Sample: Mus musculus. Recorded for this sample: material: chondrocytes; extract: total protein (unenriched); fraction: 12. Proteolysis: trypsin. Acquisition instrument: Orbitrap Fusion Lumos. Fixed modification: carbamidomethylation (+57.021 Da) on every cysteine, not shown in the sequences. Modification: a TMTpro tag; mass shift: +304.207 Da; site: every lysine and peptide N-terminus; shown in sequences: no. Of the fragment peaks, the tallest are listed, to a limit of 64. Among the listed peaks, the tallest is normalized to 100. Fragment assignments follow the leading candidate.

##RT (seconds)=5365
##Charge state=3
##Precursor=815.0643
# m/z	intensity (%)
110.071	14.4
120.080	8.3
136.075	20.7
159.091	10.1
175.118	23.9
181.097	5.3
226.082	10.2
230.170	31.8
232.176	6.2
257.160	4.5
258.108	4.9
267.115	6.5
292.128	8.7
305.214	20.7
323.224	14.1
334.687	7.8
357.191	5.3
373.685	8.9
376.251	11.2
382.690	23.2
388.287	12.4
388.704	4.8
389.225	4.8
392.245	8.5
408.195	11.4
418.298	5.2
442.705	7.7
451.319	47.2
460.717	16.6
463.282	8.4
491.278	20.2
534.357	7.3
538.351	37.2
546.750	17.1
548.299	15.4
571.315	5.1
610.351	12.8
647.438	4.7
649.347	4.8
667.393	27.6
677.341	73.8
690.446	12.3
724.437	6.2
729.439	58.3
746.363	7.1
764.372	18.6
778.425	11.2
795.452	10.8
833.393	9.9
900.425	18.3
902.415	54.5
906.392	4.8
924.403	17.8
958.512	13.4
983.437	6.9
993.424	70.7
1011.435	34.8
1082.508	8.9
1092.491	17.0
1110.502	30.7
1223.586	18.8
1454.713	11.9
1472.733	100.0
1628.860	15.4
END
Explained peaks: 136.075 imm. Y | 258.108 int QE | 292.128 int YQ | 305.214 intact tag | 376.251 b1 | 389.225 y4-H2O²⁺ | 451.319 y1 | 463.282 a2 | 491.278 b2 | 538.351 y2 | 548.299 b3 | 649.347 a4 | 667.393 y3 | 677.341 b4 | 746.363 b5-H2O | 764.372 b5 | 778.425 y4-NH3 | 795.452 y4 | 906.392 b6-H2O | 924.403 b6 | 958.512 y5 | 983.437 a7 | 993.424 b7-H2O | 1011.435 b7 | 1082.508 a8 | 1092.491 b8-H2O | 1110.502 b8 | 1223.586 b9
Leading candidate: ADGESCSVLMMYQESK
Reliability: 99%
Precursor error: -0.6 ppm; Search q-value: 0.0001